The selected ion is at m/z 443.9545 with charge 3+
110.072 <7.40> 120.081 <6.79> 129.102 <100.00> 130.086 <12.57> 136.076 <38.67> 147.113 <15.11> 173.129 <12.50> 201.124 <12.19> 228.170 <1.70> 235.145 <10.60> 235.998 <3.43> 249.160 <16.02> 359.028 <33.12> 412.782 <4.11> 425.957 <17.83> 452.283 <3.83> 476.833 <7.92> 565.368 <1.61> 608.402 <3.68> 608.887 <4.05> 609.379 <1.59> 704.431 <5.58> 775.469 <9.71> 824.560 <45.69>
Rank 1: LSLLKAPFTLVK (confident, 99%)
Chemical formula: C65H112N14O15 | Precursor error: -1.1 ppm | Matched intensity: 50% | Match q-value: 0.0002 | Taxon: Pseudomonas putida | Order not shown by the fragments: P7-V11
Fragment assignments:
120.081	immonium F
129.102	y1-H2O
130.086	y1-NH3
147.113	y1
173.129	a2
201.124	b2
228.170	y2-H2O
452.283	y8++
565.368	y10++
608.402	b6-H2O
608.887	y11++
704.431	y6
775.469	y7

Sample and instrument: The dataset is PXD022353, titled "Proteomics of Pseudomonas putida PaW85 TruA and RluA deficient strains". Sampled organism(s): Pseudomonas putida KT2440. Conditions of this sample: strain: PaW85 (KT2440 isogenic); material: whole cells; genotype: truA deletion; medium: M9 glucose + casamino acids; time: mid-log phase. The peptides come from proteins digested with trypsin. Mass spectrometer: LTQ Orbitrap XL.